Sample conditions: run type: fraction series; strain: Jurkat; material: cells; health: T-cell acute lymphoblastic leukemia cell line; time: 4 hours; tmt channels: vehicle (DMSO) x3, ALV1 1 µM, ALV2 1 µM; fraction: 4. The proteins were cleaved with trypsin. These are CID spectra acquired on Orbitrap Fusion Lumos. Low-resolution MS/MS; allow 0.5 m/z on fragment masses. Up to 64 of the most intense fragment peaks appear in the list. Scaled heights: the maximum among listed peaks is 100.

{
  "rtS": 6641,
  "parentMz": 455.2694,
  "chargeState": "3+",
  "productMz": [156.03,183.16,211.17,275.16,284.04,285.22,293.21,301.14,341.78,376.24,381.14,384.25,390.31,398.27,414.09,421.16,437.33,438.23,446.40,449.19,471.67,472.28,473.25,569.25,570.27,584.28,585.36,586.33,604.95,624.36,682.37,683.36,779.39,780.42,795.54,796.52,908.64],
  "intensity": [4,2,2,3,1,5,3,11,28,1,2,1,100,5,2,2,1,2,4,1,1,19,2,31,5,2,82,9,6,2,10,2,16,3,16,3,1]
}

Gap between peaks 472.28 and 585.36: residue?
Difference 113.08, in line with leucine or isoleucine (L/I) (residue mass 113.08).

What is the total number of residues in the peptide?
A total of 9 residues.

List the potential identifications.
[TMT6plex]-ELLPLIYHH
P(correct): 99%

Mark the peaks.
390.31 = y6(2+) | 585.36 = b3 | 569.25 = y4 | 341.78 = y5(2+) or b4(2+) | 472.28 = b2 | 795.54 = b5 | 779.39 = y6 | 682.37 = y5 or b4 | 586.33 = b3 isotope | 604.95 = b8(2+) | 285.22 = y4(2+) | 398.27 = b5(2+) | 570.27 = y4 isotope | 156.03 = y1 | 275.16 = y2-H2O | 293.21 = y2 | 796.52 = b5 isotope | 780.42 = y6 isotope | 473.25 = b2 isotope | 908.64 = b6

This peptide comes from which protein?
Treacle protein (TCOF1, Q13428), residues 9 to 17.